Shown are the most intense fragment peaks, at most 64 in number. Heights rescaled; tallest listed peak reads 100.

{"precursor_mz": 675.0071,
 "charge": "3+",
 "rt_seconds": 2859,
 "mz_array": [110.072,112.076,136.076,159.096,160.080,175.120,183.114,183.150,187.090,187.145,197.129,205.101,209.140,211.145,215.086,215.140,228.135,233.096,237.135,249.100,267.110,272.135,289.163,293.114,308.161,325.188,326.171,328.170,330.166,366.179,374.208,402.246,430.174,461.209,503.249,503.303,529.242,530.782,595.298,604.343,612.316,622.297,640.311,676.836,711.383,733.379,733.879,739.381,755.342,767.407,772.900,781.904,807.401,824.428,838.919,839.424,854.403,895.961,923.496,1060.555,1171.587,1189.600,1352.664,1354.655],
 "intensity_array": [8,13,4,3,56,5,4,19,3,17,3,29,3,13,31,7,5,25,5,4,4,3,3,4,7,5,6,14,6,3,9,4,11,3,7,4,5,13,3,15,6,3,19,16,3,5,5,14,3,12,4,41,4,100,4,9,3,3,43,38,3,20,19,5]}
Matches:
#1 MTIN(deam)PIYEHVGYTTLNR (confident, 99%)
PTMs: deamidation on N4 | Calculated mass: 2021.9881 Da | Precursor error: +5.6 ppm | Protein match: N-chimaerin (CHN1, P15882)
Fragment ions: 110.072 imm H, 136.076 imm Y, 175.120 y1, 183.150 internal PI-CO, 187.145 internal TI-CO, 197.129 internal TI-H2O, 205.101 a2, 209.140 internal HV-CO, 211.145 internal PI, 215.086 b2-H2O, 215.140 internal TI, 228.135 internal LN, 233.096 b2, 237.135 internal HV, 249.100 internal EH-H2O, 267.110 internal EH, 272.135 y2-NH3, 289.163 y2, 293.114 internal YE, 326.171 internal IN(deam)P, 328.170 b3-H2O, 330.166 internal TIN(deam), 366.179 internal EHV, 374.208 internal PIY, 402.246 y3, 430.174 internal YEH, 461.209 b4, 503.249 internal PIYE, 529.242 internal YEHV, 530.782 y9(2+), 595.298 y10(2+), 604.343 y5, 640.311 internal PIYEH, 676.836 y11(2+), 733.379 y12(2+), 733.879 y12(2+)+i, 739.381 internal PIYEHV, 767.407 y6, 772.900 y13-H2O(2+), 781.904 y13(2+), 807.401 y7-NH3, 824.428 y7, 839.424 y14(2+), 895.961 y15(2+), 923.496 y8, 1060.555 y9, 1171.587 y10-H2O, 1189.600 y10, 1352.664 y11

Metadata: The material is from Homo sapiens. Proteins were digested with trypsin. MS/MS fragmentation: HCD.